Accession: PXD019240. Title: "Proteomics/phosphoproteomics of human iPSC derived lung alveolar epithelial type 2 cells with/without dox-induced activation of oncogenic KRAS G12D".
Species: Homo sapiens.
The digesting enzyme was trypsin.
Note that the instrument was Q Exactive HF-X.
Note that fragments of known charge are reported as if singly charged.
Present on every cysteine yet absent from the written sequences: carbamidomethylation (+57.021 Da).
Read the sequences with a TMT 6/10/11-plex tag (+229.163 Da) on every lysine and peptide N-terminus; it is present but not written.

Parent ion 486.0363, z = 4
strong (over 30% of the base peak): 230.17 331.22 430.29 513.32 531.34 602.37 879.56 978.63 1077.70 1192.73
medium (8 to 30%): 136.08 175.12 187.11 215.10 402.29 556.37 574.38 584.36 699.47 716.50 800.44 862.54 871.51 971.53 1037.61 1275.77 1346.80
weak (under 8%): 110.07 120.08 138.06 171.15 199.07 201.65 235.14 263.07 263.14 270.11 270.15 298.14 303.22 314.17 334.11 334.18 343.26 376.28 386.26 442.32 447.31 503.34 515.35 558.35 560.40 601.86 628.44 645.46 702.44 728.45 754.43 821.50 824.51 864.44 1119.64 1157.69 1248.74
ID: TVTAM[Oxidation]DVVYALKR (very strong, 99%)
Molecular formula: C81[13C]8H151N19[15N]2O24S | Monoisotopic mass: 1940.1171 Da | Matched intensity: 83% | Bonds covered: 11 of 12 | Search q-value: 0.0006 | Order not fixed by the main ion series: L11-K12
Fragment assignments: y1 175.12, y3 645.46, y4 716.50, y5 879.56, y6 978.63, y7 1077.70, y8 1192.73, b1 331.22, b2 430.29, b3 531.34, b4 602.37, b6 864.44, y2-NH3 515.35, y3-NH3 628.44, y4-NH3 699.47, y5-NH3 862.54, y9-CH4SO 1275.77, y10-CH4SO 1346.80, b3-H2O 513.32, b4-H2O 584.36, b6-CH4SO 800.44, a1 303.22, a2 402.29, a3 503.34, a4 574.38, internal DV-CO 187.11, internal DV 215.10, internal VY-CO 235.14, internal M[Oxidation]D 263.07, internal VY 263.14, internal DVV 314.17, internal AM[Oxidation]D 334.11, internal VYA 334.18, imm(Y) 136.08, tag ion 230.17